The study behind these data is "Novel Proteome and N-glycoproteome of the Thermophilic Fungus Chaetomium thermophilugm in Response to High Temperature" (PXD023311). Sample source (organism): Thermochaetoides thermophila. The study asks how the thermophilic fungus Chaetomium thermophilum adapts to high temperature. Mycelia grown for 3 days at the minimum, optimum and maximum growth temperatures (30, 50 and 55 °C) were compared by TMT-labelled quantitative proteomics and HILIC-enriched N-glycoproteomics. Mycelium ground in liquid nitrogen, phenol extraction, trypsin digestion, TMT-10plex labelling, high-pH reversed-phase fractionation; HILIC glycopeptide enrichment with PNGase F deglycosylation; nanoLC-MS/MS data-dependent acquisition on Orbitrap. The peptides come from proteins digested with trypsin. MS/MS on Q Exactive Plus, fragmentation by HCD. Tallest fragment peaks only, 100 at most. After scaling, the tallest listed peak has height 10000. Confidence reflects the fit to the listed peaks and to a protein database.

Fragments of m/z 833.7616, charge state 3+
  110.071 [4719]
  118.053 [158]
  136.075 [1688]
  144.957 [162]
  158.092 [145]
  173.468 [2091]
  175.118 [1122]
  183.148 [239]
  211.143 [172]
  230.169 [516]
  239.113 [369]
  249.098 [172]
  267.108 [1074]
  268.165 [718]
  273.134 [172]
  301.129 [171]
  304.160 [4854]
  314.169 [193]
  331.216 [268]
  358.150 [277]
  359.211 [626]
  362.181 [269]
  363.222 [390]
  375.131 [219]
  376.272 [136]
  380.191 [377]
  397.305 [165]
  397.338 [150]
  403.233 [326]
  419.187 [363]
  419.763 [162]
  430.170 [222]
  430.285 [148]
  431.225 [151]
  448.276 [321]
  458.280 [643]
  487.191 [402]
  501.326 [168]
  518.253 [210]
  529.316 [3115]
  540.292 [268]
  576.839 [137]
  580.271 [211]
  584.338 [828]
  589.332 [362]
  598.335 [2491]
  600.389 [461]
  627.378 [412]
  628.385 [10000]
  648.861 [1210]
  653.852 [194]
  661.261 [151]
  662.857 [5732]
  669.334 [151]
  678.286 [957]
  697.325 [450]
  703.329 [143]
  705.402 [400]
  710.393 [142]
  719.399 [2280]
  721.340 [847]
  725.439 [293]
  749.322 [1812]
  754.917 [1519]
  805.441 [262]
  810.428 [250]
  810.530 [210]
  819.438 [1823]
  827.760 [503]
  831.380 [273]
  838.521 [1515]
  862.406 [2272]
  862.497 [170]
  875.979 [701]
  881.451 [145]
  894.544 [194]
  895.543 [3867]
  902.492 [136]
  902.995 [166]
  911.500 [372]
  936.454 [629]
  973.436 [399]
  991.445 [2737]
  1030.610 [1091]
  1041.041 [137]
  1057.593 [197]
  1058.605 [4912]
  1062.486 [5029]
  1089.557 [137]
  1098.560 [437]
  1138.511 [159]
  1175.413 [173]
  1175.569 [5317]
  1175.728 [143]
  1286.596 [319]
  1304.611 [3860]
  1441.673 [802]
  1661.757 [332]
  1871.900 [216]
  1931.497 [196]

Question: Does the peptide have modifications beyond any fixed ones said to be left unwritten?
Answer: Modified: yes (a TMT 6/10/11-plex tag on the N-terminus and carbamidomethylation on C16).

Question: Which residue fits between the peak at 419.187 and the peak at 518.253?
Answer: Measured gap 99.066 versus residue mass 99.068: a match to valine (V).

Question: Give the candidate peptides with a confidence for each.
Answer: (+229.16)-EVAVPIGYHELAELAC(+57.02)VDER, probability 0.99

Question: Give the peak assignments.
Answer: b4 628.385, b10^2 662.857, y10 1175.569, y9 1062.486, b8 1058.605, y2 304.160, Imm-H 110.071, b7 895.543, y11 1304.611, b3 529.316, y8 991.445, b9^2 598.335, b11^2 719.399, y7 862.406, b13^2 819.438, y6 749.322, Imm-Y 136.075, b12^2 754.917, b6 838.521, y1 175.118, a8 1030.610, HE internal 267.108, y5 678.286, y12^2 721.340, y12 1441.673, AVP internal 268.165, b14^2 875.979, b2 458.280, y16^2 936.454, b1 359.211, whole tag 230.169, p-H2O^3 827.760, a4 600.389, PIGYHE internal 697.325, b18^2 1098.560, GYHE internal 487.191, y8-H2O 973.436, HEL internal 380.191, b15^2 911.500, HE-CO internal 239.113, y3 419.187, b9-H2O^2 589.332, y14 1661.757, y11-H2O 1286.596, b5 725.439, GYH internal 358.150, y14^2 831.380, HEL-H2O internal 362.181, a1 331.216, b13-H2O^2 810.428, PI-CO internal 183.148, YHE internal 430.170, C(+57.02)VD internal 375.131, y16 1871.900, a6 810.530, y4 518.253, b10-H2O^2 653.852, ELA internal 314.169, PI internal 211.143, YH-CO internal 273.134, HE-H2O internal 249.098, YH internal 301.129, a3 501.326, b15-H2O^2 isotope 902.995, y5-NH3 661.261, PIGY internal 431.225, a2 430.285, y1-NH3 158.092, b11-H2O^2 710.393, b18-H2O^2 1089.557, b17^2 1041.041, b15-H2O^2 902.492

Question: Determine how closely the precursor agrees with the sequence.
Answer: Theory gives m/z 833.7632; the error is then -1.9 ppm.

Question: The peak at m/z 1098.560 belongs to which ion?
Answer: The ion at m/z 1098.560 is b18^2, corresponding to the first 18 residues (EVAVPIGYHELAELACVD), charge 2+.

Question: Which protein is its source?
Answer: N-acetyltransferase-like protein (CTHT_0036120, G0S7A1, Chaetomium thermophilum), residues 214 to 233.